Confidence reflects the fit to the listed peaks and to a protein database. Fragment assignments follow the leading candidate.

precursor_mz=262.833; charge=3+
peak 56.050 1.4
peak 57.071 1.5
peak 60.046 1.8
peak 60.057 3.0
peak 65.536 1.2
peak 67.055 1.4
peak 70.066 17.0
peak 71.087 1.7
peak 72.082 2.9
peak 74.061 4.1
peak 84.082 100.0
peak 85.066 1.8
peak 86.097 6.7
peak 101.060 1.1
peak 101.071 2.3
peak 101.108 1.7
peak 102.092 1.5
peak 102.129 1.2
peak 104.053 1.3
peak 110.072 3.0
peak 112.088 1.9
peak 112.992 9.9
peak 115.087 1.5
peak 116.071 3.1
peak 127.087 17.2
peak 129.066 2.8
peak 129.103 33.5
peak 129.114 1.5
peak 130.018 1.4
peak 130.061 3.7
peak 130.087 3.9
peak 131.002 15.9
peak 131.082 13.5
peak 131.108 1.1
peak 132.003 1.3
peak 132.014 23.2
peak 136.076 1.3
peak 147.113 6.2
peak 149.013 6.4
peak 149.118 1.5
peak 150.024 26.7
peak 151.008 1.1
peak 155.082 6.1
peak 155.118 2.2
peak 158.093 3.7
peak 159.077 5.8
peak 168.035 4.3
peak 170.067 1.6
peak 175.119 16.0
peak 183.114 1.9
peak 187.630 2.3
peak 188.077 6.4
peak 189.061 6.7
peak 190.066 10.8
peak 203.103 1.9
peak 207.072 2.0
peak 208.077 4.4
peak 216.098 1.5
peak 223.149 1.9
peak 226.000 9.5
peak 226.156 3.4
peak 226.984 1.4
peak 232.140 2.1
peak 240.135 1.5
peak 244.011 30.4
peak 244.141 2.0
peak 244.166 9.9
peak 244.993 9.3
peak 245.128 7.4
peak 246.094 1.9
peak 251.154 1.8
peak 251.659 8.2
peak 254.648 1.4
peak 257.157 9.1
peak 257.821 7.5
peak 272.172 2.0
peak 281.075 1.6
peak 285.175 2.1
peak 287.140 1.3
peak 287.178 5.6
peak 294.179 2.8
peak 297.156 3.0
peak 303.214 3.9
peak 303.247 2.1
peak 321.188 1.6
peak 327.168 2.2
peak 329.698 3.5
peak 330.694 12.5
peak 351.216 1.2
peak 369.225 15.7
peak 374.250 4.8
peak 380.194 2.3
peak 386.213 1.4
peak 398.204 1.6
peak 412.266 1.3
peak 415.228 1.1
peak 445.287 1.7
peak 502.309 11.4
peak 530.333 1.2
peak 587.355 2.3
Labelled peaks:
147.113 y1
74.061 y1(2+)
244.166 y2
530.333 y5
587.355 y6
294.179 y6(2+)
329.698 y7(2+)
257.157 b3
415.228 b5
129.103 y1-H2O
130.087 y1-NH3
226.156 y2-H2O
285.175 y6-H2O(2+)
321.188 y7-NH3(2+)
183.114 b2-NH3
240.135 b3-NH3
297.156 b4-NH3
398.204 b5-NH3
101.108 a1
70.066 imm(P)
84.082 imm(K-NH3)
Suggested sequence: KAGGTKPK
Assignment confidence: highly likely
Other contenders: -
Molecular formula: C34H63N11O10 | Monoisotopic mass: 785.4759 Da | Matched intensity: 35% | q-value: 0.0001 | Protein: Histone H1.2 (H1-2, P16403) | Protein positions: 122-129 | Measured neutral mass: 785.477 Da | Order taken from the database: G4-T5

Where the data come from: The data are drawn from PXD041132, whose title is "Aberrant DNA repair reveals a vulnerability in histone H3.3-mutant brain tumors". Taxon: Homo sapiens. Conditions of this sample: strain: U2OS; material: cells (histone gel bands from total extract). The protease here was trypsin. Acquired on Q Exactive HF with HCD.